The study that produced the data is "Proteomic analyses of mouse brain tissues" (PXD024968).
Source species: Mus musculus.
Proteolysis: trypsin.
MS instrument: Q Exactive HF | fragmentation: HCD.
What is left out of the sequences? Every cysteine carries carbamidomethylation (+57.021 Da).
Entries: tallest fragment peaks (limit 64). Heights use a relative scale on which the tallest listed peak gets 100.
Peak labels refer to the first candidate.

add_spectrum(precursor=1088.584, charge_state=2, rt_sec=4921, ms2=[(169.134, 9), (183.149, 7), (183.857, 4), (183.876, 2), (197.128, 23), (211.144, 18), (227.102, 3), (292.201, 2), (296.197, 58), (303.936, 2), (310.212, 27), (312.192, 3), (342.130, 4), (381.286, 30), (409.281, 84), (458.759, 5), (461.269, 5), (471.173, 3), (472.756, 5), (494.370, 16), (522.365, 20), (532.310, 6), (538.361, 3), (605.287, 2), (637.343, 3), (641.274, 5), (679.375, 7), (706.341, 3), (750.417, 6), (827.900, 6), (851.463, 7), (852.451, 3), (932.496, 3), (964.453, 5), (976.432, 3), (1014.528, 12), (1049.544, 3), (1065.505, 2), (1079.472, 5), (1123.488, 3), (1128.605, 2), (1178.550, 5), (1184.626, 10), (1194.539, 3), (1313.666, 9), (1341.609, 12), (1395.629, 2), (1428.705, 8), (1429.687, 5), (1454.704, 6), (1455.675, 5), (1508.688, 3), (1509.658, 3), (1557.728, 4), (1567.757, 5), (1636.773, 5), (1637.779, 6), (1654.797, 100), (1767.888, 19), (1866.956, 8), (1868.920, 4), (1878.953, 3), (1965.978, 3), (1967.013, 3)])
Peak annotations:
y4 461.269
y5 532.310
y6 679.375
y7 750.417
y8 851.463
y9 1014.528
y11 1184.626
y12 1313.666
y13 1428.705
y14 1557.728
y15 1654.797
y15^2+ 827.900
y16 1767.888
y17 1866.956
y18 1965.978
b2 211.144
b3 310.212
b4 409.281
b5 522.365
b10 1049.544
y13-NH3^2+ 706.341
y15-H2O 1636.773
y15-NH3 1637.779
b3-H2O 292.201
a2 183.149
a4 381.286
a5 494.370
internal-PV-CO 169.134
internal-PV 197.128
internal-PE 227.102
internal-PVV 296.197
internal-PED 342.130
internal-PEDE 471.173
internal-PEDEGI 641.274
Proposed peptide: IPVVLPEDEGIYTAFASNIK
Match confidence: firm, 99%
Mods: none
Elemental formula: C101H158N22O31
Monoisotopic mass: 2175.1463 Da
Backbone bonds with an ion: 15 of 19
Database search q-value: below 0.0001
Protein: Titin (Ttn, A2ASS6)
Position in protein: 1353-1372
Organism: Mus musculus
Neutral mass: 2175.153 Da
Another precursor seems to contribute: IGQPTLLLYVDAGAETMTQR [z=2] - y9 964.453, y10 1079.472, y11 1178.550, y12 1341.609, y17 1878.953